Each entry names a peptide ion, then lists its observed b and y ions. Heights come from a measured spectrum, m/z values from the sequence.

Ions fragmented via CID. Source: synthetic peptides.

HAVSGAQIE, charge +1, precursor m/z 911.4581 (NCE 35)
[308.172,2] "b3" / [395.204,3] "b4" / [452.225,3] "b5"
[523.262,14] "b6" / [604.294,7] "y6" / [651.321,42] "b7"
[703.362,12] "y7" / [764.405,100] "b8" / [774.399,2] "y8"

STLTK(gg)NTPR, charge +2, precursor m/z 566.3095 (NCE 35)
[175.119,6] "y1" / [189.087,4] "b2" / [244.135,2] "y4^2+"
[272.172,61] "y2" / [302.171,3] "b3" / [365.204,5] "y5^2+"
[373.219,22] "y3" / [403.219,10] "b4" / [415.728,26] "y6^2+"
[430.727,5] "b7^2+" / [472.270,100] "y7^2+" / [479.254,9] "b8^2+"
[487.262,58] "y4" / [522.793,12] "y8^2+" / [645.357,17] "b5"
[729.400,31] "y5" / [759.400,17] "b6" / [830.448,35] "y6"
[860.447,39] "b7" / [943.532,13] "y7" / [957.500,3] "b8"

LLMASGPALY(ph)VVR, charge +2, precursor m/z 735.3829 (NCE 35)
[227.175,8] "b2" / [274.187,5] "y2" / [358.216,14] "b3"
[373.256,22] "y3" / [400.707,2] "y6^2+" / [429.253,18] "b4"
[449.233,3] "y7^2+" / [477.744,5] "y8^2+" / [516.285,20] "b5"
[521.260,14] "y9^2+" / [556.779,13] "y10^2+" / [573.307,25] "b6"
[616.285,31] "y4" / [622.299,100] "y11^2+" / [670.359,7] "b7"
[678.841,26] "y12^2+" / [729.370,15] "y5" / [741.396,1] "b8"
[800.407,8] "y6" / [854.480,11] "b9" / [897.459,88] "y7"
[954.481,98] "y8" / [1041.513,81] "y9" / [1097.510,11] "b10"
[1112.550,45] "y10" / [1196.578,5] "b11" / [1243.590,16] "y11"
[1295.647,10] "b12" / [1356.675,1] "y12"

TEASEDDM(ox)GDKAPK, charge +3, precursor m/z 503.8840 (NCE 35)
[231.098,11] "b2" / [302.135,1] "b3" / [381.694,2] "y7^2+"
[439.208,2] "y8^2+" / [496.721,1] "y9^2+" / [561.243,3] "y10^2+"
[604.759,13] "y11^2+" / [640.277,100] "y12^2+" / [704.798,3] "y13^2+"

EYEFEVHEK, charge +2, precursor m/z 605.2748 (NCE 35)
[276.155,25] "y2" / [293.113,15] "b2" / [394.701,17] "y6^2+"
[413.214,52] "y3" / [422.156,10] "b3" / [459.222,18] "y7^2+"
[512.283,52] "y4" / [540.753,29] "y8^2+" / [569.224,4] "b4"
[641.325,68] "y5" / [698.267,7] "b5" / [788.394,100] "y6"
[797.335,8] "b6" / [917.436,90] "y7" / [934.394,18] "b7"
[1063.437,14] "b8"